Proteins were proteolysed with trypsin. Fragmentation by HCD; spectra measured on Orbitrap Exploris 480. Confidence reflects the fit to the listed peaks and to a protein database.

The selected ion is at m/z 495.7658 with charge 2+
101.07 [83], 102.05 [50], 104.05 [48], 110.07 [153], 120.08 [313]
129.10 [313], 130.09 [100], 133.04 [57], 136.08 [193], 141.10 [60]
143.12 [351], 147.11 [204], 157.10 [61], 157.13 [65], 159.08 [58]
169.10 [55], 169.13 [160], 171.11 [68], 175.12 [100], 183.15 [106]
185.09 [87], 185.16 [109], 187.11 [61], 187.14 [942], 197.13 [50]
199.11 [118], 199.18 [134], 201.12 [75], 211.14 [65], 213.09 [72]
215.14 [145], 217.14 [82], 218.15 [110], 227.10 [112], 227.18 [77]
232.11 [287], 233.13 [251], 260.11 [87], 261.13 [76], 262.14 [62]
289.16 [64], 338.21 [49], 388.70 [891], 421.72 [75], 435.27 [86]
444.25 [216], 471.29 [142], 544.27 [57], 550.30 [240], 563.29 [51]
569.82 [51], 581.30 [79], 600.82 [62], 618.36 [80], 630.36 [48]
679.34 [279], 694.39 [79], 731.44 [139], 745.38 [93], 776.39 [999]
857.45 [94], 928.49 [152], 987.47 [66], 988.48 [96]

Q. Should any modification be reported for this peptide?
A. Negative.

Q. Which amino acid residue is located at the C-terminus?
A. Arginine (R).

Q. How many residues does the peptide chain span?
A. The peptide has 8 residues.

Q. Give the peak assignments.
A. 175.12 [y1 +R], 435.27 [y3 +LF], 550.30 [y4 +D], 679.34 [y5 +E], 776.39 [y6 +P], 388.70 [y6 2+], 215.14 [b2 +TI], 197.13 [b2-H2O], 187.14 [a2], 183.15 [int(IP-CO)], 199.11 [int(PE-CO)], 211.14 [int(IP)], 227.10 [int(PE)], 102.05 [imm(E)], 120.08 [imm(F)]

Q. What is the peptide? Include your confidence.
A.
1. TIPEDLFR 0.99
Likely also present: M[Oxidation]ISPLAYIHPEAK, charge 3, m/z 495.93; its peaks: 147.11 [y1], 218.15 [y2], 261.13 [b2], 444.25 [y4], 581.30 [y5], 694.39 [y6], 857.45 [y7], 928.49 [y8]